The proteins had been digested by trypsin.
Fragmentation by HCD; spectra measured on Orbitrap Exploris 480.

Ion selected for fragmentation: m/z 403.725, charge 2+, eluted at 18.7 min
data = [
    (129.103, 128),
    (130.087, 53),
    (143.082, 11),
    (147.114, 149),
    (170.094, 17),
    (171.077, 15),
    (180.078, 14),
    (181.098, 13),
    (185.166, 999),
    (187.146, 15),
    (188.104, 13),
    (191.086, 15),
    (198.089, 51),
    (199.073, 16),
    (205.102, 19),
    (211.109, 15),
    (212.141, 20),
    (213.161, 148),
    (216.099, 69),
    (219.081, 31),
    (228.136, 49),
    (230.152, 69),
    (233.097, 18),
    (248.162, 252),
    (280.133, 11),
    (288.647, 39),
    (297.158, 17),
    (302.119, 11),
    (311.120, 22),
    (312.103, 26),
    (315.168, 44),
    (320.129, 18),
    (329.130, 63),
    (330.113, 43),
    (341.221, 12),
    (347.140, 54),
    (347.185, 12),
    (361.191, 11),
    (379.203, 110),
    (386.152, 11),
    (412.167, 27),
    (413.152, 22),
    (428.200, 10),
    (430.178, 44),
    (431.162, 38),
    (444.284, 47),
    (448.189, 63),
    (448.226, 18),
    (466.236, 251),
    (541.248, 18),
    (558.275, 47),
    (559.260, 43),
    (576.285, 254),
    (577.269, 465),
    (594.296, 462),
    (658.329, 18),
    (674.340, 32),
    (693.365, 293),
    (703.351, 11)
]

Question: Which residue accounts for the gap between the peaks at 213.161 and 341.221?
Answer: gap=128.060; residue=glutamine (Q); residue mass=128.059

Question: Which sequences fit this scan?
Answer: LVQSMTK
Est. probability: 99%

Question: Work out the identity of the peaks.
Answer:
129.103 y1-H2O
130.087 y1-NH3
147.114 y1
185.166 a2
188.104 int. QS-CO
191.086 int. SM-CO
198.089 int. QS-H2O
205.102 int. MT-CO
213.161 b2
216.099 int. QS
219.081 int. SM
228.136 int. VQ
230.152 y2-H2O
233.097 int. MT
248.162 y2
288.647 y5-H2O(2+)
297.158 int. VQS-H2O
302.119 int. SMT-H2O
315.168 int. VQS
320.129 int. SMT
329.130 int. QSM-H2O
341.221 b3
347.140 int. QSM
347.185 y6(2+)
361.191 y3-H2O
379.203 y3
448.189 int. QSMT
448.226 y4-H2O
466.236 y4
576.285 y5-H2O
577.269 y5-NH3
594.296 y5
693.365 y6

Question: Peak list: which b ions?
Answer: b2 and b3.

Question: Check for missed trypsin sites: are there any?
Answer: Count: 0.

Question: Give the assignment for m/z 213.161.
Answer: Ion: b2. m/z: 213.161. Corresponds to the first 2 residues (LV), charge 1+.

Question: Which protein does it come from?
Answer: (E3-independent) E2 ubiquitin-conjugating enzyme (LOC113508721, A0A7E5X590), residues 1238 to 1244.